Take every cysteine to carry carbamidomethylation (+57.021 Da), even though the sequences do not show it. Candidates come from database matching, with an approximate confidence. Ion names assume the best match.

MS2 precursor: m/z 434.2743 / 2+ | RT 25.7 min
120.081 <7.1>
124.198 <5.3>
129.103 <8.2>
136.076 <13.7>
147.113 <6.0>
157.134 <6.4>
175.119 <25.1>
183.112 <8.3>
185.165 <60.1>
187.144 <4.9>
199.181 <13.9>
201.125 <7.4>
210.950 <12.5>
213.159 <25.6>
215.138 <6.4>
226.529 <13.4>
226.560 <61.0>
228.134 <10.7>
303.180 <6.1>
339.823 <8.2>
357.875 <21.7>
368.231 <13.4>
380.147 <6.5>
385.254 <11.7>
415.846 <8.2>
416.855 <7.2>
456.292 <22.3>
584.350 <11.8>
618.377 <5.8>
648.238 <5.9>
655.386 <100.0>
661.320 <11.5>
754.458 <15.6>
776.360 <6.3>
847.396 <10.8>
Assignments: 175.119 -> y(1), 385.254 -> y(3), 456.292 -> y(4), 584.350 -> y(5), 655.386 -> y(6), 754.458 -> y(7), 213.159 -> b(2), 368.231 -> y(3)-NH3, 185.165 -> a(2)
Peptide: LVAQAPIR (99%)
Elemental formula: C39H70N12O10
Cleavages seen: 6 of 7
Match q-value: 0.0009

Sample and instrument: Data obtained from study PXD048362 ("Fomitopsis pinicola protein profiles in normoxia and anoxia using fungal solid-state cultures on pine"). The biological source of the sample is Fomitopsis pinicola. Protease: trypsin. For these measurements the instrument was Orbitrap Exploris 480.